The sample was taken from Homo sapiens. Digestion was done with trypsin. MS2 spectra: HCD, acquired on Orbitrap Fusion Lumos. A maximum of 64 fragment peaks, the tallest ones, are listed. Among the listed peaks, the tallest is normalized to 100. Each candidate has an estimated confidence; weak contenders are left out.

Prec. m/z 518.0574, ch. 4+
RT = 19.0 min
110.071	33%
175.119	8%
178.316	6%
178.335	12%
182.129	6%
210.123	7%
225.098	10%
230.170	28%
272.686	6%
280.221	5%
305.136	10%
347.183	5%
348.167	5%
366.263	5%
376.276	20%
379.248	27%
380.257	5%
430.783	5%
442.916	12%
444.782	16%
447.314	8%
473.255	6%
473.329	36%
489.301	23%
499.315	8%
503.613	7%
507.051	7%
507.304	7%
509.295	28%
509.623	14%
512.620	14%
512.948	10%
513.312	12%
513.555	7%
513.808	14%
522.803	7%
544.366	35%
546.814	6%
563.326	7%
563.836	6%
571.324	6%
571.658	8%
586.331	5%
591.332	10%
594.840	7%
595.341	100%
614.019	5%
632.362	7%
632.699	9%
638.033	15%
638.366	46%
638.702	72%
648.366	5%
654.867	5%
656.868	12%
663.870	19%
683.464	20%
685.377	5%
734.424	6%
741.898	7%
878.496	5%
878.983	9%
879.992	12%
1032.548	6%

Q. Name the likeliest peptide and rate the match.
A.
* [TMT6plex]-K[TMT6plex]TAEHTGEGRPAK[TMT6plex] (99%)

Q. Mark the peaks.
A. Imm-H at 110.071, tag ion at 230.170, y3^2 at 272.686, y1 at 376.276, y5^2 at 379.248, b3^2 at 380.257, b4^2 at 444.782, y2 at 447.314, b5^2 at 513.312, precursor-H2O^4 at 513.555, precursor-H2O^4 13C at 513.808, y8^2 at 522.803, y3 at 544.366, b6^2 at 563.836, y9^2 at 591.332, b8^2 at 656.868, b9^2 at 685.377, y12^2 at 741.898

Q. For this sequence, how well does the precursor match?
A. We calculate m/z 518.0572, so the error is +0.3 ppm.